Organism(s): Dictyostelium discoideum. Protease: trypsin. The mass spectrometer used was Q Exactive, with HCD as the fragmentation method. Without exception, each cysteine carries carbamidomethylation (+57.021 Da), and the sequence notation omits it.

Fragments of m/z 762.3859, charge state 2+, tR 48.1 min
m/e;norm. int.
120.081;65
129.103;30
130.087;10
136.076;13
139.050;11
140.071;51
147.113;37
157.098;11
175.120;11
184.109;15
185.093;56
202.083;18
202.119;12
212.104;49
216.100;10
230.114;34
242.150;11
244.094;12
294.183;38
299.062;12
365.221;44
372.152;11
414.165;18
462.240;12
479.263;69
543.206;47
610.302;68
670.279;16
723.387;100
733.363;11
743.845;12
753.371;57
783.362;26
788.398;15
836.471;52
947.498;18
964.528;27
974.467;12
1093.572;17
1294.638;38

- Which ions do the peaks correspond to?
  - y1, 147.113
- y2, 294.183
- y3, 365.221
- y4, 479.263
- y5, 610.302
- y6, 723.387
- y7, 836.471
- y8, 964.528
- y9, 1093.572
- y11, 1294.638
- b2, 230.114
- y1-H2O, 129.103
- y1-NH3, 130.087
- y4-NH3, 462.240
- y8-NH3, 947.498
- b2-H2O, 212.104
- b4-NH3, 414.165
- b5-NH3, 543.206
- b6-H2O, 670.279
- b7-H2O, 783.362
- a2, 202.119
- precursor-H2O²⁺, 753.371
- int(SN), 202.083
- int(NE-CO), 216.100
- int(QI), 242.150
- int(NE), 244.094
- int(NEQ), 372.152
- immonium F, 120.081

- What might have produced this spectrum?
  1. QTSNEQILMNAFK, probability 99%

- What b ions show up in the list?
  b2.

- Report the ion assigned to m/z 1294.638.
  The ion y11 accounts for m/z 1294.638: the last 11 residues (SNEQILMNAFK), charge 1+.

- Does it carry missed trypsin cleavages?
  None.

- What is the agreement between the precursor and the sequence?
  The m/z calculates to 762.3798, so the error is +8.0 ppm.